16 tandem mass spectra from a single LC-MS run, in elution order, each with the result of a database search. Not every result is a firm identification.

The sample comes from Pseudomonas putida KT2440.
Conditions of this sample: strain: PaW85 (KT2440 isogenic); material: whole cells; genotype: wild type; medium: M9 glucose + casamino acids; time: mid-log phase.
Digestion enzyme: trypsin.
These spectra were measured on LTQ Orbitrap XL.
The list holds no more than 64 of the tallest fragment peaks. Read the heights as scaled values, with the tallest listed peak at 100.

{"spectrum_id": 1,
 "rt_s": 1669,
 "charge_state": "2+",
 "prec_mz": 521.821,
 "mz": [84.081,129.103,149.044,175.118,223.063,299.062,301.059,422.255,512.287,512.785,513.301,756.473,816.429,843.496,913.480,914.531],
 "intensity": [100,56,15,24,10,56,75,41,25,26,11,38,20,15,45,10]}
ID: KASPSKGVIR (probable)
Mods: none
Calculated mass: 1041.6295 Da
Bond coverage: 4 of 9
Stretches of unproven order: P4-I9
Peak assignments: 84.08 [imm K-NH3] | 175.12 [y1] | 422.26 [y8^2] | 513.30 [parent-NH3^2] | 756.47 [y7] | 843.50 [y8] | 914.53 [y9]

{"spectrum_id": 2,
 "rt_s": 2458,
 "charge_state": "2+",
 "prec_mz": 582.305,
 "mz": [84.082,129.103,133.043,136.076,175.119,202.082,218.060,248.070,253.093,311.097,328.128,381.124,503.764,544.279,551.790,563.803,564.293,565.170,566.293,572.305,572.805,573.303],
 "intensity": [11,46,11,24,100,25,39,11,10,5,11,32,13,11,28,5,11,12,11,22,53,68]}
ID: no confident match

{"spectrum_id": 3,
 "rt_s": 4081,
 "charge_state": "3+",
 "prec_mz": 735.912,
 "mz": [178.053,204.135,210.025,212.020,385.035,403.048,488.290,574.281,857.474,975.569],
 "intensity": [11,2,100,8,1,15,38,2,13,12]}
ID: no reliable match

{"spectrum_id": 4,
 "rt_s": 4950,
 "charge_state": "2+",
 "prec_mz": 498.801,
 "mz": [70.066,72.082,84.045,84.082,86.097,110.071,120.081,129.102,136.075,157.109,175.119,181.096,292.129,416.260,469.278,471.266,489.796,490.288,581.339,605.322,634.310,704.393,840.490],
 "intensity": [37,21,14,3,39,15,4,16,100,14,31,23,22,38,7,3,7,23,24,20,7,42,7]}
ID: RPVLDLGAR (likely)
Peak assignments: 70.07 [imm P] | 72.08 [imm V] | 86.10 [imm L/I] | 157.11 [y1-H2O] | 175.12 [y1] | 416.26 [y4] | 489.80 [parent-H2O^2] | 490.29 [parent-NH3^2] | 581.34 [b5] | 840.49 [y8]

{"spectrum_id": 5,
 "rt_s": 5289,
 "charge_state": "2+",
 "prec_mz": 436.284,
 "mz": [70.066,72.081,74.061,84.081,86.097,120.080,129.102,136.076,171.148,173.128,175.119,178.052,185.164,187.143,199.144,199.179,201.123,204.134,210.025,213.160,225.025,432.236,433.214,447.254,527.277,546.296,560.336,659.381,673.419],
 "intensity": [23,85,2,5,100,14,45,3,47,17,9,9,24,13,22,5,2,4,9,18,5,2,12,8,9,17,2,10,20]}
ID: VVLLTAAGK (likely)
Peak assignments: 72.08 [imm V] | 74.06 [imm T] | 84.08 [imm K-NH3] | 86.10 [imm L/I] | 129.10 [y1-H2O] | 171.15 [a2] | 185.16 [VL-CO internal] | 199.14 [b2] | 204.13 [y2] | 213.16 [VL internal] | 447.25 [y5] | 560.34 [y6] | 673.42 [y7]

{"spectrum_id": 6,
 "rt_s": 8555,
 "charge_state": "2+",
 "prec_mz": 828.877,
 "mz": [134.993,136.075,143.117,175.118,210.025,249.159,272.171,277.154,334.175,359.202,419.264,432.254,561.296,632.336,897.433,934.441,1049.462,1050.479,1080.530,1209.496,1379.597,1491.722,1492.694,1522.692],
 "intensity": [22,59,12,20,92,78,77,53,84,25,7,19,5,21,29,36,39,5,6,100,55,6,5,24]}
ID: no reliable match

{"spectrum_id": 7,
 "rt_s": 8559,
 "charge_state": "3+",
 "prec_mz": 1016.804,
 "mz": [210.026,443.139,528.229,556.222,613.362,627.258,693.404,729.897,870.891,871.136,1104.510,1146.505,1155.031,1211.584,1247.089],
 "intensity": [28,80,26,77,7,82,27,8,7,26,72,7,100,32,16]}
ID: [-17.0265]-QSEDLALTGNSNSSSNSYGDEPKAPVLER (possible)
Peak assignments: 443.14 [b4] | 528.23 [a5] | 556.22 [b5] | 613.36 [y5] | 627.26 [b6] | 1104.51 [y21^2] | 1155.03 [y22^2] | 1247.09 [y24^2]

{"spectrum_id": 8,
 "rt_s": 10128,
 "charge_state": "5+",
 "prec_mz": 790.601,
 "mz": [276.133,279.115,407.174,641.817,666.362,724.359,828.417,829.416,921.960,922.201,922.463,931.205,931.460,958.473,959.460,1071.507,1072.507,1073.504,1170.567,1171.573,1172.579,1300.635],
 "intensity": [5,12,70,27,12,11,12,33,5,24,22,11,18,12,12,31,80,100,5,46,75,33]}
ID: not identified

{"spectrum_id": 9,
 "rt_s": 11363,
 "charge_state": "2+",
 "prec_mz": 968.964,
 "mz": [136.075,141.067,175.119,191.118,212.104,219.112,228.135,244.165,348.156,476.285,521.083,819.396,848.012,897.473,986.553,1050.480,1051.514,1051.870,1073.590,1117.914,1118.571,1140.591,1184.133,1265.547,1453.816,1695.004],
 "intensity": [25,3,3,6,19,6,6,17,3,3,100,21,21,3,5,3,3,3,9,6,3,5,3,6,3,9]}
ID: not identified

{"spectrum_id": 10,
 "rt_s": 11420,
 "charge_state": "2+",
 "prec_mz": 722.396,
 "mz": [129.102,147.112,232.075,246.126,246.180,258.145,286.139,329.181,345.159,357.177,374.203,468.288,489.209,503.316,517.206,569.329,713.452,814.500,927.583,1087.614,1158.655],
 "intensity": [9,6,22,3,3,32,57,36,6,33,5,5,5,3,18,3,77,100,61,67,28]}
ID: ADVALRVTGDEAVK (possible)
Peak assignments: 129.10 [y1-H2O] | 147.11 [y1] | 246.18 [y2] | 258.15 [a3] | 286.14 [b3] | 329.18 [a4] | 357.18 [b4] | 1087.61 [y10] | 1158.66 [y11]

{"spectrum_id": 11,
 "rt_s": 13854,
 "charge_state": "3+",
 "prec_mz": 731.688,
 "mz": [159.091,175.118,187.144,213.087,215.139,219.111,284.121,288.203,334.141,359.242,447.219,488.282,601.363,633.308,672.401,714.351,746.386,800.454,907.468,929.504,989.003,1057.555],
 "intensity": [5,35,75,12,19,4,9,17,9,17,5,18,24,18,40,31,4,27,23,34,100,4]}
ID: unidentified
Several fragments fit a peptide of similar m/z: WDFALMPDASQEQALEALR (3+), giving 175.12 [y1] | 288.20 [y2] | 359.24 [y3] | 488.28 [y4] | 601.36 [y5] | 633.31 [b5] | 672.40 [y6] | 929.50 [y8]

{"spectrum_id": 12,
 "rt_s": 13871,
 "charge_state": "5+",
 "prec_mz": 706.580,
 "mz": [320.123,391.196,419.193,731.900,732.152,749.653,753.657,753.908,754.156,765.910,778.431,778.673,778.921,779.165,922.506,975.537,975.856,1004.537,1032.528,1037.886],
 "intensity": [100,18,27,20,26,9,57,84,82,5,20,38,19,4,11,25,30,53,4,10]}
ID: GFDVVSGGTQNHLFLLSLIKQEISGKDADAALGK (possible)
Peak assignments: 320.12 [b3] | 391.20 [a4] | 419.19 [b4] | 765.91 [y15^2] | 922.51 [y18^2] | 975.54 [y28^3] | 1004.54 [y29^3] | 1032.53 [y11]

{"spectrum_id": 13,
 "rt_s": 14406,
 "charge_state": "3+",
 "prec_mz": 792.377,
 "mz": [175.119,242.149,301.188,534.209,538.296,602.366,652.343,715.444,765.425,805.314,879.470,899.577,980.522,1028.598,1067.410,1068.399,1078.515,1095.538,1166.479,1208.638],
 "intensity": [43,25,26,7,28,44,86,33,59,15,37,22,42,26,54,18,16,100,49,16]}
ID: unidentified
Several fragments fit a peptide of similar m/z: MKDDEWFDVIDTNLNSLYR (3+), giving 175.12 [y1] | 538.30 [y4] | 652.34 [y5] | 765.43 [y6] | 805.31 [b6] | 879.47 [y7] | 980.52 [y8] | 1067.41 [b8] | 1095.54 [y9] | 1166.48 [b9]

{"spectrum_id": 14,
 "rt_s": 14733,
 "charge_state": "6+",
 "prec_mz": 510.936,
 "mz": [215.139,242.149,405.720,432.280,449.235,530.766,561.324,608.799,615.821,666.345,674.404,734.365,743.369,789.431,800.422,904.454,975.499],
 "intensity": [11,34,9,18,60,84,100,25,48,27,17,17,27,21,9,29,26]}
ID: IISHEEIEHQISSILTGLYSLGGHRDR (possible)
Peak assignments: 215.14 [LT internal] | 242.15 [QI internal] | 405.72 [y7^2] | 449.24 [y8^2] | 530.77 [y9^2] | 608.80 [b10^2] | 615.82 [y11^2] | 666.35 [y12^2] | 743.37 [b13-H2O^2]

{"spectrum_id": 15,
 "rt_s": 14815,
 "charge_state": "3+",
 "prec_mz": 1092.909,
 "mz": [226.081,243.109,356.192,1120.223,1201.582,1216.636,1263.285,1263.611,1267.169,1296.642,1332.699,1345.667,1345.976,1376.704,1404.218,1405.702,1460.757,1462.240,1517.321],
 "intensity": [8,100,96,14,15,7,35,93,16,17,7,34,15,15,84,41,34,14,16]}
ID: no reliable match

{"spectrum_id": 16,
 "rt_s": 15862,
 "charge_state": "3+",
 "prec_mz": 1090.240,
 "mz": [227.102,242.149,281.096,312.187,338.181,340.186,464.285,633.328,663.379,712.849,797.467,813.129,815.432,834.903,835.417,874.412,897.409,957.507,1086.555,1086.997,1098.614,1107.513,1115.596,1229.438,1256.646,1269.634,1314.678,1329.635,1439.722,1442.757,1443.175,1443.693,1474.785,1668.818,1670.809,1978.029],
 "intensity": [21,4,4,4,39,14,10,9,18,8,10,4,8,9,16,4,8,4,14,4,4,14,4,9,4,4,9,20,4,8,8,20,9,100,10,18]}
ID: AAEFTITVNSVSAPVLPELNEEFFAQFGIK (probable)
Mods: none
Calculated mass: 3267.6703 Da
Bond coverage: 9 of 29
Stretches of unproven order: A1-I6, T7-A13, P14-L16, P17-E18, N20-E21, A25-Q26, F27-K30
Peak assignments: 227.10 [PE internal] | 340.19 [LPE internal] | 464.29 [y4] | 633.33 [b6] | 663.38 [y6] | 712.85 [y12-H2O^2] | 815.43 [b8-H2O] | 834.90 [y14^2] | 957.51 [y8] | 1086.56 [y9] | 1329.64 [y11] | 1442.76 [y12] | 1668.82 [y14] | 1978.03 [y17]